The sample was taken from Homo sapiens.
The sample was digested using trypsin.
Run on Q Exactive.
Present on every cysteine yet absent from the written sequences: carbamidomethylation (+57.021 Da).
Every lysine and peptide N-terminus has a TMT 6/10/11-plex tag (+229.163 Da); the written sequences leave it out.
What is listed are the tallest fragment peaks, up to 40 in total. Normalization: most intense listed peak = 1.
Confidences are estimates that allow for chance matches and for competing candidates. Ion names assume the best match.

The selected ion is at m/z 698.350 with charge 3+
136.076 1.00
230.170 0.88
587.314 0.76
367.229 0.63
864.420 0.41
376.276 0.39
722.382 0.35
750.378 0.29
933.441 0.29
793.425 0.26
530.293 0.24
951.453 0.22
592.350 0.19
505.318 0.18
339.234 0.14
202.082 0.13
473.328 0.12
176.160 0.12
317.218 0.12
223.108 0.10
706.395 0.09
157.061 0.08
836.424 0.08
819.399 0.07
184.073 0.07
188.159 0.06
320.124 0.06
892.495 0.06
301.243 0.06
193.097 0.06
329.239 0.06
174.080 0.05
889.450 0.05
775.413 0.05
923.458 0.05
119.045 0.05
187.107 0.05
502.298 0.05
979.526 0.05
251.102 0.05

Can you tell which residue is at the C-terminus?
K, lysine.

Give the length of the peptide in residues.
The peptide is 14 residues long.

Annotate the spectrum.
136.076  immonium Y
184.073  int(NS-H2O)
187.107  int(SV)
202.082  int(NS)
223.108  int(SY-CO)
230.170  cleaved tag
251.102  int(SY)
339.234  a1
367.229  b1
376.276  y1
502.298  a2
505.318  y2
530.293  b2
587.314  b3
592.350  y3
706.395  y4
722.382  a4
750.378  b4
775.413  y5-H2O
793.425  y5
836.424  a5
864.420  b5
892.495  y6
923.458  a6
933.441  b6-H2O
951.453  b6
979.526  y7

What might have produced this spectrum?
* HYGYNSYSVSNSEK (0.99)

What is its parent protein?
Cathepsin B (CTSB, P07858), residues 224 to 237.

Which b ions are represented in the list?
b1, b2, b3, b4, b5 and b6.